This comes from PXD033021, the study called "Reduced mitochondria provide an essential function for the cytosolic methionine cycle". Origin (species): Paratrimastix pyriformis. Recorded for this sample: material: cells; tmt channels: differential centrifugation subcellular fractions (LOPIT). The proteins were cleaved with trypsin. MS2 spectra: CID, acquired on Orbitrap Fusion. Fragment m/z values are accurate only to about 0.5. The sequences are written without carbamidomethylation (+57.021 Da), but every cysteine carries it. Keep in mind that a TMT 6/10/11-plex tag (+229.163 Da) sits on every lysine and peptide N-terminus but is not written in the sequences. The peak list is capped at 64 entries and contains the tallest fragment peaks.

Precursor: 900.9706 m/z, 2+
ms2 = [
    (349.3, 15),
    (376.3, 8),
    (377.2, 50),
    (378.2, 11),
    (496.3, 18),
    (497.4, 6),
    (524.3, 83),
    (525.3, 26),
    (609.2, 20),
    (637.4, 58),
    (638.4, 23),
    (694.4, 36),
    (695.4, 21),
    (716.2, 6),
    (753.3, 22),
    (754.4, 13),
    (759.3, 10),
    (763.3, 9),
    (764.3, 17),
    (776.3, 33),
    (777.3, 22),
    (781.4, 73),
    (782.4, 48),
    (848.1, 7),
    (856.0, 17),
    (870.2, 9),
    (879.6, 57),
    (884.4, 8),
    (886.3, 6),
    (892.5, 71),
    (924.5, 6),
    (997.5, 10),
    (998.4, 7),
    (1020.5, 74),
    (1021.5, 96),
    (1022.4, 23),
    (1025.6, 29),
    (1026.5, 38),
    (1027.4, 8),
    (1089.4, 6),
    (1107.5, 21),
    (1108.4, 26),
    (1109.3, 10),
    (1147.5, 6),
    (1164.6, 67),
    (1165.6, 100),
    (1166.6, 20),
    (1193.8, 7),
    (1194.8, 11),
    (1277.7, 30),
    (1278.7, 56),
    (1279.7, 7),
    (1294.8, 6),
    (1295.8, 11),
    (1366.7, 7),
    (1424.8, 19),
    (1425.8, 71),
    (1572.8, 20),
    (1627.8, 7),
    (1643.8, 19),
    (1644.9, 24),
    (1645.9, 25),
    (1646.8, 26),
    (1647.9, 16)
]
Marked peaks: y7 = 776.3, y9 +PF = 1020.5, y10 +S = 1107.5, y11 +G = 1164.6, y12 +L = 1277.7, y13 +F = 1424.8, b1 +F = 377.2, b2 +F = 524.3, b3 +L = 637.4, b4 +G = 694.4, b5 +S = 781.4, b7 +PF = 1025.6, b9 +PA = 1193.8, b10 +T = 1294.8, y7-NH3 = 759.3, y10-H2O = 1089.4, y11-NH3 = 1147.5, b5-H2O = 763.3, a1 = 349.3, a2 = 496.3, b1 M+1 = 378.2, b2 M+1 = 525.3, b3 M+1 = 638.4, b5 M+1 = 782.4
Call: FFLGSPFPATATCR [99%]
Molecular formula: C81[13C]4H126N19[15N]O21S
Calculated monoisotopic mass: 1799.9232 Da
Precursor mass error: +1.9 ppm
Explained intensity: 44%
Bond coverage: 8 of 13
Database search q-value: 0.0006
From protein: Nucleoside diphosphate kinase 7 (PAPYR_830, A0ABQ8UVA2)
Protein positions: 225-238
Taxon: Paratrimastix pyriformis
Measured neutral mass: 1799.927 Da